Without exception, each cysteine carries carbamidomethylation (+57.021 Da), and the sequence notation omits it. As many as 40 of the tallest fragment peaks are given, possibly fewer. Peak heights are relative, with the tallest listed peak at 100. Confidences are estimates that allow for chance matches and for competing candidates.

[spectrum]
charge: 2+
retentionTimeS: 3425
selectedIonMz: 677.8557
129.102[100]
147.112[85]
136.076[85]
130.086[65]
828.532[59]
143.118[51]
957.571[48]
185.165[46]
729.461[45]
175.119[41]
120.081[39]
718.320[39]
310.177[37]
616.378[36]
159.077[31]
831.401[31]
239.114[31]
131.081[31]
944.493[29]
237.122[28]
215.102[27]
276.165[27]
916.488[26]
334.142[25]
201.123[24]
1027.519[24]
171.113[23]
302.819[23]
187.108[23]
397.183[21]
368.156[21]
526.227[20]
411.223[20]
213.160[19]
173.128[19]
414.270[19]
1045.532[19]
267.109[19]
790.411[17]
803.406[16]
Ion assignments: y1 +K at 147.112, y2 +Y at 310.177, y3 +T at 411.223, b2 +LS at 201.123, b6 at 718.320, b7 +I at 831.401, b8 +I at 944.493, b9 +T at 1045.532, y1-H2O at 129.102, y1-NH3 at 130.086, b9-H2O at 1027.519, a2 at 173.128, a7 at 803.406, a8 at 916.488, imm. Y at 136.076
Putative peptide: LSMDRDIITYK
Reliability: very strong, 99%
Other candidates: none close
Mods: none
Chemical formula: C59H99N15O19S
Theoretical neutral mass: 1353.6962 Da
Intensity explained: 45%
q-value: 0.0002
Source protein: Periplasmic oligopeptide-binding protein OppA (oppA, B4EXB0)
Position in protein: 322-332
Observed mass: 1353.697 Da
Residues whose order the peaks leave open: L1-S2, M3-D6
Likely also present: SATHEVLGGLTLR (2+, m/z 677.38): b2 at 159.077, y1 at 175.119, b4 at 397.183, b5 at 526.227, y6 at 616.378, y7 at 729.461, y8 at 828.532, y9 at 957.571

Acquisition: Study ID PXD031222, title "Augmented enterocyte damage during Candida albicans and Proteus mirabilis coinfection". Species listed for the study: Candida albicans and Proteus mirabilis HI4320. Sample conditions: strain: HI4320; medium: KBM cell culture medium; treatment: none (unconditioned medium); time: 5 h. The protease here was trypsin. Instrument = Q Exactive HF.